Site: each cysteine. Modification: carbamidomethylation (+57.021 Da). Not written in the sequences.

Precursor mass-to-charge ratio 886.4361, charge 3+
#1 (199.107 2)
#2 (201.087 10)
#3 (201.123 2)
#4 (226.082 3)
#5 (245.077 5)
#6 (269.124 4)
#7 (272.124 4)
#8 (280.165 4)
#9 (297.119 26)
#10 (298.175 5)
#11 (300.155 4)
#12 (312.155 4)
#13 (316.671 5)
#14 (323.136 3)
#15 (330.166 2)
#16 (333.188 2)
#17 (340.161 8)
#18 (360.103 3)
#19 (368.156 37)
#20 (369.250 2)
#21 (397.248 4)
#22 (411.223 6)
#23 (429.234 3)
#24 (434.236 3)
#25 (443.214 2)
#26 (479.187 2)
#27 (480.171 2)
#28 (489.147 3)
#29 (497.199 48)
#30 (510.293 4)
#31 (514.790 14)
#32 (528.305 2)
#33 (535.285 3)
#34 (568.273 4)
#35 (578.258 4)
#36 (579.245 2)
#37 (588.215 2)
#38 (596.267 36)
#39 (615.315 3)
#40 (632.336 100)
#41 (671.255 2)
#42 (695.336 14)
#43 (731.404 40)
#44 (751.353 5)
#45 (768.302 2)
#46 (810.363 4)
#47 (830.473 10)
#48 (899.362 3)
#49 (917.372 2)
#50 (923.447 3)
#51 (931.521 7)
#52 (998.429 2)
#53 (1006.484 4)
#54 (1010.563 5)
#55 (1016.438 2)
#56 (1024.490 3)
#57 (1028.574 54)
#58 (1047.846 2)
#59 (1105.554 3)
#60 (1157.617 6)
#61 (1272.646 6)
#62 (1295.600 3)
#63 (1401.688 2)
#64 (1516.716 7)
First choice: Q[+0.9840]NAAEVVDLTVDEDEPTVVPTTSAR (95%)
PTMs: deamidation on Q1 | Chemical formula: C111H181N29O46 | Monoisotopic mass: 2656.2715 Da | Bonds covered: 12 of 24 | Source protein: E3 ubiquitin-protein ligase Arkadia (RNF111, Q6ZNA4) | Position in protein: 377-401 | Species: Homo sapiens | Measured neutral mass: 2656.286 Da | Residues whose order the peaks leave open: Q1-V11, S23-R25
Fragment matches: 199.11 = int(PT), 201.09 = int(AE), 201.12 = int(TV), 226.08 = b2-H2O, 245.08 = int(DE), 272.12 = int(AAE), 280.17 = int(PTV-H2O), 297.12 = b3-H2O, 298.18 = int(PTV), 300.16 = int(AEV), 312.16 = int(DLT-H2O), 316.67 = y6++, 330.17 = int(DLT), 333.19 = y3, 360.10 = int(DED), 368.16 = b4-H2O, 397.25 = int(PTVV), 429.23 = int(VDLT), 434.24 = y4, 443.21 = int(EVVD), 489.15 = int(DEDE), 497.20 = b5-H2O, 514.79 = y10++, 535.29 = y5, 596.27 = b6-H2O, 615.32 = y6-NH3, 632.34 = y6, 695.34 = b7-H2O, 731.40 = y7, 810.36 = b8-H2O, 830.47 = y8, 923.45 = b9-H2O, 931.52 = y9, 1010.56 = y10-H2O, 1024.49 = b10-H2O, 1028.57 = y10, 1157.62 = y11, 1272.65 = y12, 1401.69 = y13, 1516.72 = y14

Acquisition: Biological source: Homo sapiens. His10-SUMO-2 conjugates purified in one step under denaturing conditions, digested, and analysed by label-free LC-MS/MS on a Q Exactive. Proteolysis was carried out with trypsin. Fragmentation was carried out by HCD.